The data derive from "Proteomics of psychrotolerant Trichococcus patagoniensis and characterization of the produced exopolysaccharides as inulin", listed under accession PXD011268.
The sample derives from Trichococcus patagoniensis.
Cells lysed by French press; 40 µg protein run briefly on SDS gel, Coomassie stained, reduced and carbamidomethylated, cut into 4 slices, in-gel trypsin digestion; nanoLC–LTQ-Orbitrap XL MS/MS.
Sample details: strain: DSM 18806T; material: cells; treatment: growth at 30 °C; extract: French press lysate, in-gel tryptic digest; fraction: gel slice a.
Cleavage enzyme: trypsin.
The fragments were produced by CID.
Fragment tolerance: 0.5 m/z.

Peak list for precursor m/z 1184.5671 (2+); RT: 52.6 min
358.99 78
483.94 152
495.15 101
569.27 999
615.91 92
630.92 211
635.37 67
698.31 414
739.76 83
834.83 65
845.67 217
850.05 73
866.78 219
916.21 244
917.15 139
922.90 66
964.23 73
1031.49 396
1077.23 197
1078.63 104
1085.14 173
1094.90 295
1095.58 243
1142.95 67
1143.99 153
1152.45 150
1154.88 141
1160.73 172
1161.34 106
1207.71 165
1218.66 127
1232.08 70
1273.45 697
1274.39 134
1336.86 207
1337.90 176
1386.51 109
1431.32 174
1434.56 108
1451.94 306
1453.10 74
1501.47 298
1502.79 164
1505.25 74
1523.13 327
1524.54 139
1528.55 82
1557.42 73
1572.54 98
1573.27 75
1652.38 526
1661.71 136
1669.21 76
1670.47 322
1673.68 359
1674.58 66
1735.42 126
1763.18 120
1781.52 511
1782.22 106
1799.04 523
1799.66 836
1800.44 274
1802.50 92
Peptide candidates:
* AM[Oxidation]EEAM[Oxidation]TADILEDAFEPIIAR (0.99)
Calculated monoisotopic mass: 2367.0974 Da | Precursor mass error: +9.4 ppm | Matched intensity: 48% | Backbone bonds with an ion: 11 of 20 | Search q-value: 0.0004 | Measured neutral mass: 2367.120 Da
Ion assignments: y(3) at 358.99, y(5) at 569.27, y(6) at 698.31, y(8) at 916.21, y(9) at 1031.49, y(10) at 1160.73, y(11) at 1273.45, y(12) at 1386.51, y(13) at 1501.47, y(14) at 1572.54, y(15) at 1673.68, b(15) at 1670.47, b(16) at 1799.66, b(8)-NH3 at 850.05, b(9)-H2O at 964.23, b(10)-H2O at 1077.23, b(13)-H2O at 1434.56, b(16)-H2O at 1781.52, y(8) isotope at 917.15, y(11) isotope at 1274.39, y(15) isotope at 1674.58